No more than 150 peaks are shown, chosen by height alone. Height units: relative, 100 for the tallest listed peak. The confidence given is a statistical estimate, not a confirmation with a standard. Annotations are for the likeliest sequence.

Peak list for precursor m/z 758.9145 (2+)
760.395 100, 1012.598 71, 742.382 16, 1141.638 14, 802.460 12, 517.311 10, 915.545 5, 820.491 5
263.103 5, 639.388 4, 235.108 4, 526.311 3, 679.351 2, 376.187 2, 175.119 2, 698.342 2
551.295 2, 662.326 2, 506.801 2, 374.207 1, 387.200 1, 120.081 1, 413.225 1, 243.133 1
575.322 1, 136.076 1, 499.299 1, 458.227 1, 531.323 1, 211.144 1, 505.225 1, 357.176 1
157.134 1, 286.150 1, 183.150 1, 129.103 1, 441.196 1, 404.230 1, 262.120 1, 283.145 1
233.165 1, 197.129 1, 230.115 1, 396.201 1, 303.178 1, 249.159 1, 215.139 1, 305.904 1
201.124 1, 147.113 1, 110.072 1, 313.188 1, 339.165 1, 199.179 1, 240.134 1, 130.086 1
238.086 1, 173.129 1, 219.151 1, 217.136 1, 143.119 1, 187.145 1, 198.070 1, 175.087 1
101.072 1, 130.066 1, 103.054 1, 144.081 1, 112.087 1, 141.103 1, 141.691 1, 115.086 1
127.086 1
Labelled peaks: 175.119 is y1 +R, 413.225 is y3 +TH, 526.311 is y4 +L, 639.388 is y5 +L, 802.460 is y6 +Y, 915.545 is y7 +L, 1012.598 is y8 +P, 506.801 is y8(2+), 1141.638 is y9 +E, 263.103 is b2 +DF, 376.187 is b3 +L, 505.225 is b4 +E, 396.201 is y3-17, 235.108 is a2, 183.150 is internal PL-28, 187.145 is internal LT-28, 197.129 is internal LT-18, 211.144 is internal PL, 215.139 is internal LT, 243.133 is internal LE, 374.207 is internal PLY, 110.072 is H immonium, 112.087 is R-17 immonium, 120.081 is F immonium, 136.076 is Y immonium
Plausible peptides: {"DFLEPLYLLTHR": "almost certain, 99%"}
Modifications: none; Share of listed intensity explained: 47%; Bonds covered: 9 of 11; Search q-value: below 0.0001

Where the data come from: Species in the dataset: Homo sapiens and Toxoplasma gondii RH. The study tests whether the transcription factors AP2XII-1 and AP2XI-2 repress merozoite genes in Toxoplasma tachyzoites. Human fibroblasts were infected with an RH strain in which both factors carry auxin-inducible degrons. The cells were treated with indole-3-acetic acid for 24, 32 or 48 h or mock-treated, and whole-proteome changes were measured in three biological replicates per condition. Sample details: strain: RH AP2XII-1 mAID / AP2XI-2 mAID; material: infected human foreskin fibroblast cells; genotype: AP2XII-1 and AP2XI-2 conditional double knockdown (auxin-inducible degron); treatment: indole-3-acetic acid (AP2 depletion); time: 48 h; medium: DMEM with 10% fetal bovine serum. The sample was digested using trypsin. The measurements were made on Q Exactive HF.